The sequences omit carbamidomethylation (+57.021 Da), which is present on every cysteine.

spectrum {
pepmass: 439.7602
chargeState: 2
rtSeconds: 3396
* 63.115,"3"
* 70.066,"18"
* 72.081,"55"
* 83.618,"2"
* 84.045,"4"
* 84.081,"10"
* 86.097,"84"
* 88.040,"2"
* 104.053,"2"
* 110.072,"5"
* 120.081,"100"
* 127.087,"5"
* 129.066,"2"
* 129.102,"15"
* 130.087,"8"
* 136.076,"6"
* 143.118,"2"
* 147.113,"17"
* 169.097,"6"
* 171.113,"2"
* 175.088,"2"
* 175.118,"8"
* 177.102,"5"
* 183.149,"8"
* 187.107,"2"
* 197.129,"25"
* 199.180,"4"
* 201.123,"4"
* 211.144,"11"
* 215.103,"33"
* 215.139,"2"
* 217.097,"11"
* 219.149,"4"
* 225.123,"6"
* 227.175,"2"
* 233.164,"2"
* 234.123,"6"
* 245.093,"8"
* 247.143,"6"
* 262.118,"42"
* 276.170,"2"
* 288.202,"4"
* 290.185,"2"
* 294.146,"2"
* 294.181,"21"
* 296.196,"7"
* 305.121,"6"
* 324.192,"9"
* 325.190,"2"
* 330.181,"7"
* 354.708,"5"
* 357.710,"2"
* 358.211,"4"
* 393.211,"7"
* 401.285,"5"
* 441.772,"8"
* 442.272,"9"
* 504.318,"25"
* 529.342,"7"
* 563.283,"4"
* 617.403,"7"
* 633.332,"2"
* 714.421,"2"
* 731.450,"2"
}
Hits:
#1 FNIPIFK [99%]
Formula: C45H67N9O9
Explained intensity: 57%
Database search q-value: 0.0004
Precursor neutral mass: 877.506 Da
Annotation:
imm P 70.066
imm K-NH3 84.081
imm L/I 86.097
imm F 120.081
y1-H2O 129.102
y1-NH3 130.087
y1 147.113
int(IP-CO) 183.149
int(IP) 211.144
a2 234.123
b2-NH3 245.093
b2 262.118
y2-H2O 276.170
y2 294.181
y6-NH3++ 357.710
int(PIF) 358.211
y4 504.318
y5 617.403
y6-NH3 714.421
y6 731.450

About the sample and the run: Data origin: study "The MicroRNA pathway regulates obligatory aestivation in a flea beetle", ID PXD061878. This one is from Psylliodes chrysocephalus. Conditions of this sample: material: whole body, adult females (pool of 4). The enzyme used for digestion was trypsin. For these measurements the instrument was Q Exactive and fragmentation was done by HCD.